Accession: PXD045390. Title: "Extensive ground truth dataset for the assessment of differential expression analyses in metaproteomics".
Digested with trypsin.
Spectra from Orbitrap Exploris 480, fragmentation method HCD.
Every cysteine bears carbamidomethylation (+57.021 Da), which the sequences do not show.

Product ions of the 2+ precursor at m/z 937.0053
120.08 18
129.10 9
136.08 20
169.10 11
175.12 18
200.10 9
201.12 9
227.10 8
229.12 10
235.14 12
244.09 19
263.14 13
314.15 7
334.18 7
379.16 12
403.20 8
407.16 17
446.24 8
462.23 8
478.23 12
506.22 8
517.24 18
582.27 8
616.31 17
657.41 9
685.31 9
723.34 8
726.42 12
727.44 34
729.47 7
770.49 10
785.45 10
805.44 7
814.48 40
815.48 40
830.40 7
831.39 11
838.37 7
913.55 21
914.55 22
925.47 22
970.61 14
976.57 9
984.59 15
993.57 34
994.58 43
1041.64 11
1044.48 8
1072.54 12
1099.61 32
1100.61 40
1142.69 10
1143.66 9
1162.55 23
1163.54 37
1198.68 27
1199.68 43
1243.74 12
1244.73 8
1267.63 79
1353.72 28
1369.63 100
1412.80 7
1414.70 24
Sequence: DIAGDGTTTATVLAQAIVR
Confidence in the match: 0.45
Next best: DLAGDGTTTATVLAQAIVR 0.45
Leucine and isoleucine cannot be told apart here.
Measured neutral mass: 1871.996 Da
What each peak is, taking the likeliest candidate: 175.12 (y1), 201.12 (a2), 229.12 (b2), 657.41 (y6), 770.49 (y7), 970.61 (y9), 1041.64 (y10), 1142.69 (y11), 1243.74 (y12)